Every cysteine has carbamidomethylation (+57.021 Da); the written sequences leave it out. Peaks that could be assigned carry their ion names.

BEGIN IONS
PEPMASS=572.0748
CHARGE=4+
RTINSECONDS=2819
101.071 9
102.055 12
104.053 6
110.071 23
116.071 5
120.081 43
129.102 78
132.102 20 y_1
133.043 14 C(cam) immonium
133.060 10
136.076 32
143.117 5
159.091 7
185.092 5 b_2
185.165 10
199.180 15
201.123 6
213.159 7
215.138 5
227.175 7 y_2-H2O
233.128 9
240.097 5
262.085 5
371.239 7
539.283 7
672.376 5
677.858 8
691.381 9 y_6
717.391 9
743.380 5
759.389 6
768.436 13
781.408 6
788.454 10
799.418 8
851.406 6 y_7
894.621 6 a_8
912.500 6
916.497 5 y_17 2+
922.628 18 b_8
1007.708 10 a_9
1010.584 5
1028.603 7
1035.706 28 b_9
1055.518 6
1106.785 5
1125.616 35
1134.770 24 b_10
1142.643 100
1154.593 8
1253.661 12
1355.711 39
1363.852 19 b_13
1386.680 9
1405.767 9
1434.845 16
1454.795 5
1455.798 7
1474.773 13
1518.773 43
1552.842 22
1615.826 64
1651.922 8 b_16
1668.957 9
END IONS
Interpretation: [Acetyl]-AAIRKKLVIVGDGACGKTCLL
Estimated confidence: fairly confident, 90%
Modified residues: acetylation on the N-terminus
Theoretical neutral mass: 2284.2759 Da
Intensity explained: 19%
Backbone bonds with an ion: 10 of 20
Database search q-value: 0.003

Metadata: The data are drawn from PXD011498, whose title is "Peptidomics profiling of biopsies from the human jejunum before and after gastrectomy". The sample material stems from Homo sapiens. Experimental condition: material: jejunum biopsy tissue; extract: peptides, guanidine HCl homogenate, acetonitrile precipitation, HLB solid phase extraction, reduced and alkylated. Was there a digestion step? No, the peptides were measured without protease treatment. Instrument for these spectra: Q Exactive.